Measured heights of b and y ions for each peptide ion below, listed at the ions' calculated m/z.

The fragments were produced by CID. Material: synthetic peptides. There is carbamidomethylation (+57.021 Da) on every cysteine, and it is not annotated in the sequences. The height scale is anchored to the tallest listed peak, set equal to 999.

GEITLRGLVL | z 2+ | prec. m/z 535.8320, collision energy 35
```
1) 231.17; 180 = y2
2) 300.16; 30 = b3
3) 401.20; 50 = b4
4) 420.75; 50 = b8^2
5) 442.80; 40 = y8^2
6) 470.28; 999 = b9^2
7) 507.32; 20 = y9^2
8) 514.29; 20 = b5
9) 557.38; 40 = y5
10) 670.39; 120 = b6
11) 771.51; 90 = y7
12) 840.49; 370 = b8
13) 884.59; 20 = y8
14) 939.56; 180 = b9
```

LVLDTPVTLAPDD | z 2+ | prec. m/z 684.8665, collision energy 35
```
1) 213.16; 70 = b2
2) 249.07; 20 = y2
3) 326.24; 30 = b3
4) 346.12; 699 = y3
5) 417.16; 649 = y4
6) 441.27; 40 = b4
7) 530.25; 70 = y5
8) 542.32; 220 = b5
9) 631.29; 420 = y6
10) 639.37; 90 = b6
11) 738.44; 200 = b7
12) 827.41; 310 = y8
13) 839.49; 70 = b8
14) 928.46; 60 = y9
15) 952.57; 729 = b9
16) 1023.61; 999 = b10
17) 1043.49; 30 = y10
18) 1156.57; 10 = y11
```

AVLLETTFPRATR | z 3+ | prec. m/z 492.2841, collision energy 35
```
1) 171.11; 80 = b2
2) 284.20; 80 = b3
3) 300.68; 20 = y5^2
4) 374.22; 140 = y6^2
5) 397.28; 60 = b4
6) 424.74; 30 = y7^2
7) 475.26; 90 = y8^2
8) 526.32; 20 = b5
9) 539.79; 290 = y9^2
10) 596.33; 390 = y10^2
11) 652.87; 999 = y11^2
12) 728.42; 30 = b7
```

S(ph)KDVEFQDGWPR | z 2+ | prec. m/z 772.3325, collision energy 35
```
1) 272.17; 400 = y2
2) 296.10; 60 = b2
3) 393.66; 40 = b6^2
4) 411.13; 70 = b3
5) 453.22; 10 = y7^2
6) 457.69; 60 = b7^2
7) 458.25; 180 = y3
8) 510.20; 70 = b4
9) 515.27; 999 = y4
10) 543.71; 60 = b9^2
11) 567.27; 150 = y9^2
12) 624.79; 50 = y10^2
13) 630.30; 480 = y5
14) 636.75; 80 = b10^2
15) 639.24; 509 = b5
16) 685.28; 10 = b11^2
17) 688.83; 300 = y11^2
18) 758.36; 200 = y6
19) 786.31; 20 = b6
20) 905.43; 450 = y7
21) 914.37; 50 = b7
22) 1029.39; 360 = b8
23) 1034.47; 310 = y8
24) 1086.41; 30 = b9
25) 1133.54; 410 = y9
26) 1248.56; 380 = y10
27) 1272.49; 160 = b10
```

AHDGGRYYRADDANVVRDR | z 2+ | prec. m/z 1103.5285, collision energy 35
```
1) 829.46; 114 = y7
2) 941.97; 171 = y16^2
3) 944.49; 228 = y8
4) 958.96; 29 = b17^2
5) 999.48; 29 = y17^2
6) 1016.47; 799 = b18^2
7) 1068.01; 285 = y18^2
8) 1076.50; 999 = b9
9) 1262.57; 371 = b11
10) 1377.59; 114 = b12
```

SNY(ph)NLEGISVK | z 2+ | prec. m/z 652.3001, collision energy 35
```
1) 202.08; 70 = b2
2) 246.18; 60 = y2
3) 333.21; 899 = y3
4) 373.23; 20 = y7^2
5) 445.11; 270 = b3
6) 446.30; 110 = y4
7) 503.32; 999 = y5
8) 551.76; 40 = y9^2
9) 559.15; 190 = b4
10) 608.78; 140 = y10^2
11) 632.36; 789 = y6
12) 672.24; 300 = b5
13) 745.45; 260 = y7
14) 801.28; 340 = b6
15) 858.30; 70 = b7
16) 859.49; 390 = y8
17) 971.39; 519 = b8
18) 1058.42; 110 = b9
19) 1102.52; 519 = y9
20) 1157.49; 70 = b10
```

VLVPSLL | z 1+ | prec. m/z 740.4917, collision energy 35
```
1) 245.19; 30 = y2
2) 312.23; 10 = b3
3) 429.27; 999 = y4
4) 496.31; 30 = b5
5) 528.34; 120 = y5
6) 609.40; 509 = b6
7) 641.42; 20 = y6
```

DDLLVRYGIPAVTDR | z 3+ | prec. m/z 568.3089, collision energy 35
```
1) 175.12; 20 = y1
2) 329.68; 999 = y6^2
3) 344.15; 20 = b3
4) 386.22; 20 = y7^2
5) 391.19; 50 = y3
6) 457.23; 40 = b4
7) 466.75; 40 = b8^2
8) 490.26; 140 = y4
9) 496.26; 10 = y9^2
10) 523.29; 589 = b9^2
11) 556.30; 40 = b5
12) 561.30; 40 = y5
13) 574.31; 20 = y10^2
14) 607.33; 50 = b11^2
15) 623.85; 100 = y11^2
16) 656.87; 30 = b12^2
17) 658.35; 649 = y6
18) 680.39; 50 = y12^2
19) 707.39; 20 = b13^2
20) 712.40; 20 = b6
21) 736.93; 40 = y13^2
22) 771.44; 10 = y7
23) 932.48; 70 = b8
24) 1045.57; 430 = b9
```